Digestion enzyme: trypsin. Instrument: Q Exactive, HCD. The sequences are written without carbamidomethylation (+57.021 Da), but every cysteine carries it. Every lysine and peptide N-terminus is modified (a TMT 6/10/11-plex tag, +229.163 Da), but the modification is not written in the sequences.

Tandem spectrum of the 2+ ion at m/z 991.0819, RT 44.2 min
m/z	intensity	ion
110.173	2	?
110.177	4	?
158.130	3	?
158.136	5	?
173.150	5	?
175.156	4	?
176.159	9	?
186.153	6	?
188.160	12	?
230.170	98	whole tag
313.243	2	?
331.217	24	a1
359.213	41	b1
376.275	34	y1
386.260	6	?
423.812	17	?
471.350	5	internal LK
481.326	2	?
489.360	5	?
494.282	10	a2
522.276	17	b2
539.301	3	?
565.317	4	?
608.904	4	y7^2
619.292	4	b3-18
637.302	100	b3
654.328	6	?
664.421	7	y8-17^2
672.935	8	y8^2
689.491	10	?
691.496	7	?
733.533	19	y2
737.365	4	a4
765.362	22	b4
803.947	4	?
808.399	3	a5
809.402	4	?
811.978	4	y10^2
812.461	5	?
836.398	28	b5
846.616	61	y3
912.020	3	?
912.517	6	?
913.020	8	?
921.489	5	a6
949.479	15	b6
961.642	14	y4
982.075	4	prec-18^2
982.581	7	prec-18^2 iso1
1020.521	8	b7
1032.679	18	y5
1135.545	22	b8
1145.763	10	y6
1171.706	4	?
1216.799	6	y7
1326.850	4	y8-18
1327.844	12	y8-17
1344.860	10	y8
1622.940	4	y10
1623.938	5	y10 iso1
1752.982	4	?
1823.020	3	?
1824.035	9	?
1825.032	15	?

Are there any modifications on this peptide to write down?
No, none.

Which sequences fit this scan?
EYDQALADLKK
Match probability: 99%
Other candidates: nothing close

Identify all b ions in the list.
b1, b2, b3, b4, b5, b6, b7 and b8.

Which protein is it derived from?
Peptidyl-prolyl cis-trans isomerase D (Ppid, Q9CR16), residues 322 to 332.

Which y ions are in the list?
y1, y2, y3, y4, y5, y6, y7, y8 and y10.